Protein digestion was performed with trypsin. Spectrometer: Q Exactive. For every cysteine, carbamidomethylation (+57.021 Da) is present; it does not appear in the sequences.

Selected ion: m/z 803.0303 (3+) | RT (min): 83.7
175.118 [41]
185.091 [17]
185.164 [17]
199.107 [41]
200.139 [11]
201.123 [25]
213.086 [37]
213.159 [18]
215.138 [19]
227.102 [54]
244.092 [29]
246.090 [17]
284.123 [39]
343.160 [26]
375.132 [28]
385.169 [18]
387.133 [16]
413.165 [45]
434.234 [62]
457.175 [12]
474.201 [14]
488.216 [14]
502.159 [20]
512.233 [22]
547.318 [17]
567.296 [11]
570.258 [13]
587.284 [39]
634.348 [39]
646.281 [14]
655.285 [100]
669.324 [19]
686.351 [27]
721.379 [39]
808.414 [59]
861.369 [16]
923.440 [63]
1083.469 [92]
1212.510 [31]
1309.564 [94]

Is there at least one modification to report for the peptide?
Negative.

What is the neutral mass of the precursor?
Applying (m/z − 1.00728) × 3 yields 2406.069 Da.

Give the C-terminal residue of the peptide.
Residue: arginine (R).

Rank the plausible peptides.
{"VLMNEVPDAEPECDSSSISTAR": "very high"}

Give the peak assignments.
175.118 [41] y(1)
185.091 [17] int(PD-CO)
185.164 [17] a(2)
199.107 [41] int(EP-CO)
200.139 [11] ?
201.123 [25] int(SI)
213.086 [37] int(PD)
213.159 [18] b(2)
215.138 [19] ?
227.102 [54] int(EP)
244.092 [29] int(NE)
246.090 [17] int(MN)
284.123 [39] int(PDA)
343.160 [26] int(NEV)
375.132 [28] int(MNE)
385.169 [18] ?
387.133 [16] int(PEC)
413.165 [45] int(PDAE)
434.234 [62] y(4)
457.175 [12] ?
474.201 [14] int(MNEV)
488.216 [14] int(LMNE)
502.159 [20] int(PECD)
512.233 [22] ?
547.318 [17] y(5)
567.296 [11] ?
570.258 [13] b(5)-NH3
587.284 [39] b(5)
634.348 [39] y(6)
646.281 [14] y(12)-H2O++
655.285 [100] y(12)++
669.324 [19] b(6)-NH3
686.351 [27] b(6)
721.379 [39] y(7)
808.414 [59] y(8)
861.369 [16] y(16)++
923.440 [63] y(9)
1083.469 [92] y(10)
1212.510 [31] y(11)
1309.564 [94] y(12)